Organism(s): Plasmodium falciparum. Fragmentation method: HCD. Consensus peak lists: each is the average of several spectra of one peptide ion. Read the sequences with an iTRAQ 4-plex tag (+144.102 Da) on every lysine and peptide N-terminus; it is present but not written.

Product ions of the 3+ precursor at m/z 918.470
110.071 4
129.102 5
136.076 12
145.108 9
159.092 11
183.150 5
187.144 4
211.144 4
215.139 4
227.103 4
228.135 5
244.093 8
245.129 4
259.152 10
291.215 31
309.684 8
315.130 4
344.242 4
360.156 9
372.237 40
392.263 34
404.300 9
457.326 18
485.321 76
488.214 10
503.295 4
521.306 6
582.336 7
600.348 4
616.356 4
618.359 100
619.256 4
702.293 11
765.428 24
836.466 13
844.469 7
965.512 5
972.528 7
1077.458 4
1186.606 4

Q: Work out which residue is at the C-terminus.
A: It is lysine (K).

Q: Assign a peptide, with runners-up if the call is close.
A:
1) NLIPFDQMTIEDLNEAFPETK, 99%

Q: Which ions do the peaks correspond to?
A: {"y4": 618.36, "b3": 485.32, "b2": 372.24, "y2": 392.26, "y1": 291.22, "y5": 765.43, "a3": 457.33, "y6": 836.47, "int(PFDQ)": 488.21, "b1": 259.15, "int(PFD)": 360.16, "cleaved tag": 145.11, "y4²⁺": 309.68, "int(DQ)": 244.09, "b6": 844.47, "b7": 972.53, "y3": 521.31, "y7": 965.51, "int(LN)": 228.14, "int(IP-CO)": 183.15, "int(PFDQM)": 619.26, "int(IP)": 211.14, "y4-H2O": 600.35, "b9-H2O": 1186.61, "a2": 344.24, "int(PF)": 245.13, "y3-H2O": 503.30, "int(TI-CO)": 187.14, "int(TI)": 215.14, "int(PE)": 227.10, "int(NEA)": 315.13}

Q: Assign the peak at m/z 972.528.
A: The ion b7 gives the peak at m/z 972.528; it corresponds to the first 7 residues (NLIPFDQ), charge 1+.

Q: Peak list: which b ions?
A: b1, b2, b3, b6 and b7.

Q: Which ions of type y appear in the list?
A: y1, y2, y3, y4, y5, y6 and y7.